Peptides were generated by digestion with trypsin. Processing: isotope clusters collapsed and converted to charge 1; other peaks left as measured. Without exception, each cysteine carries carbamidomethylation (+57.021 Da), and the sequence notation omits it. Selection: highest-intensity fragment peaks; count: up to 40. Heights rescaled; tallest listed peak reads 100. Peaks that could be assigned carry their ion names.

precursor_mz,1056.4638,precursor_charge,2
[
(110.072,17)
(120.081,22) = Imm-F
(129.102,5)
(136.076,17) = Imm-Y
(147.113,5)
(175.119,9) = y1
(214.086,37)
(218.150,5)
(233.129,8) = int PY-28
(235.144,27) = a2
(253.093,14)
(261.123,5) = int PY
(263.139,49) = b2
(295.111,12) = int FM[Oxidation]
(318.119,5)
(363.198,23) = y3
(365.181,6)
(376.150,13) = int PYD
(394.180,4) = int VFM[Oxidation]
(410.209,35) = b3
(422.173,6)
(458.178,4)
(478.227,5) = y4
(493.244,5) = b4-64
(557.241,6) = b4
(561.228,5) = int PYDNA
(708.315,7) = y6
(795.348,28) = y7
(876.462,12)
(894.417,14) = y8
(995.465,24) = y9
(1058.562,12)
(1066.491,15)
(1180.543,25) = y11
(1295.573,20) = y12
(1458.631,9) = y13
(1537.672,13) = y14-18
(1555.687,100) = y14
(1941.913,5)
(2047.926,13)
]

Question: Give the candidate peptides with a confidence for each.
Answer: YVFM[Oxidation]PYDNATVSTEDTSR (firm, 99%)

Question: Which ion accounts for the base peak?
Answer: At m/z 1555.687 the ion is y14, which denotes the last 14 residues (PYDNATVSTEDTSR), charge 1+.

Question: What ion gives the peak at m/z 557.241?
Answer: The peak at m/z 557.241 is the ion b4, which here means the first 4 residues (YVFM), charge 1+.

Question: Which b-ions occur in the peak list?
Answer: b2, b3 and b4.

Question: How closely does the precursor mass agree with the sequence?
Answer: With a calculated m/z of 1056.4650, the error comes to -1.1 ppm.